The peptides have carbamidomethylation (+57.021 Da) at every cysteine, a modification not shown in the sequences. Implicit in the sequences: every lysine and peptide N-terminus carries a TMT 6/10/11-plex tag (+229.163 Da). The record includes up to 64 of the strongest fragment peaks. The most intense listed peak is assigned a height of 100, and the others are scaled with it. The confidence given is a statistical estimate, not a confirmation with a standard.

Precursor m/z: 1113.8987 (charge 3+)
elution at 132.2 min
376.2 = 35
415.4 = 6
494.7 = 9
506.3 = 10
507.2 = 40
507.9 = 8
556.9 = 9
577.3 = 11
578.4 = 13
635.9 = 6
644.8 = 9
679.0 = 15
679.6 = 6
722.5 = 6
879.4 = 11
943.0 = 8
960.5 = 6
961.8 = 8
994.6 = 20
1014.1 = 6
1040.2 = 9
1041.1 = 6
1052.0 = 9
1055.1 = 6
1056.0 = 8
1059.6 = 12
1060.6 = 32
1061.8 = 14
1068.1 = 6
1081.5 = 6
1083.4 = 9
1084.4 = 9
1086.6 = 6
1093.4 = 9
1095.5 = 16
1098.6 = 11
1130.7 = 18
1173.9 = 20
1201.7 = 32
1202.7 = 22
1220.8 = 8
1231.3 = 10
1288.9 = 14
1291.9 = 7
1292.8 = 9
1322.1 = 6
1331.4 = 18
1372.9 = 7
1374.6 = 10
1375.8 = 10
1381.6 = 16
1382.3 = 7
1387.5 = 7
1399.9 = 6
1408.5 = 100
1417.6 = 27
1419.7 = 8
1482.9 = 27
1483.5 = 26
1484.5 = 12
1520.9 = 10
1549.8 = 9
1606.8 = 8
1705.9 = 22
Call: LM[+15.9949]SPANEAAASSSSGVNTQAILDEATAMK (prob. 0.99)
Modified residues: oxidation on M2 | Formula: C133[13C]8H237N35[15N]2O51S2 | Bond coverage: 19 of 28 | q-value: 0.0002 | Residues the ladder does not order: L1-S3, P4-A8, E24-A25
Matched peaks: 1408.5 [b27-H2O 2+], 507.2 [y2], 376.2 [y1], 1201.7 [b10], 1060.6 [b20 2+], 1482.9 [b28 2+], 1705.9 [b16], 1202.7 [b10 M+1], 994.6 [y7], 1173.9 [b22 2+], 1331.4 [b25 2+], 1130.7 [b9], 1381.6 [b26 2+], 1288.9 [b11], 578.4 [y3], 1059.6 [b8], 879.4 [y6], 577.3 [b3], 1231.3 [b23 2+], 1520.9 [y12], 1375.8 [b12], 644.8 [b11 2+], 1549.8 [b14], 1220.8 [y9], 1419.7 [y11], 1606.8 [b15], 1372.9 [b26-H2O 2+], 1291.9 [y10], 679.6 [y4], 960.5 [a7]

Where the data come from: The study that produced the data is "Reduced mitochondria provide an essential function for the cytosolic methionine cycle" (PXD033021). Taxonomy: Paratrimastix pyriformis. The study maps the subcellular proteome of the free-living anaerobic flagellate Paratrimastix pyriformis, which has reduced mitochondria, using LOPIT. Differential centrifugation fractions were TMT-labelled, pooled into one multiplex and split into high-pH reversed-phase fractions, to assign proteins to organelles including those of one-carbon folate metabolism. Recorded for this sample: material: cells; tmt channels: differential centrifugation subcellular fractions (LOPIT). The digest was prepared with trypsin. Instrument: Orbitrap Fusion, CID. Fragment m/z values are accurate only to about 0.5.